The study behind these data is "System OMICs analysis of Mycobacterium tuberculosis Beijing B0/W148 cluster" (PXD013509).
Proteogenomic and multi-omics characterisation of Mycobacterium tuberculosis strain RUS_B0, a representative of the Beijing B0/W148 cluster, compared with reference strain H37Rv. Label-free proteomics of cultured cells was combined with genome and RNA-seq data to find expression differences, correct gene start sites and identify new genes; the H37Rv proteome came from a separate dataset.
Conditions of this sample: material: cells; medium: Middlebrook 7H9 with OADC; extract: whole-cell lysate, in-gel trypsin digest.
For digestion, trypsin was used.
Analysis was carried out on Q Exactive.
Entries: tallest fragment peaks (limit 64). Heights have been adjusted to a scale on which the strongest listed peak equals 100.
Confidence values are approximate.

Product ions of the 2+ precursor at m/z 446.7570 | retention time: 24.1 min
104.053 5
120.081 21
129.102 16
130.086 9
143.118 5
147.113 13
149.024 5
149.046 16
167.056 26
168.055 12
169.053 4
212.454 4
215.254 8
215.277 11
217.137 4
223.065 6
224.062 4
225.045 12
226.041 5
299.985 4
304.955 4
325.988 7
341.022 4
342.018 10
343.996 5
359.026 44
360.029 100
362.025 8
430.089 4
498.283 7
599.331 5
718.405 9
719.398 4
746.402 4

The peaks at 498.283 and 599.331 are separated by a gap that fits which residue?
The interval measures 101.048 and matches threonine (T), residue mass 101.048.

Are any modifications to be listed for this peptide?
No, there is none to report.

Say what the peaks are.
147.113	y1
498.283	b4
599.331	b5
746.402	b6
129.102	y1-H2O
130.086	y1-NH3
718.405	y6-H2O
104.053	immonium M
120.081	immonium F

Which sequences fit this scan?
RPLMTFK, fairly confident, 95%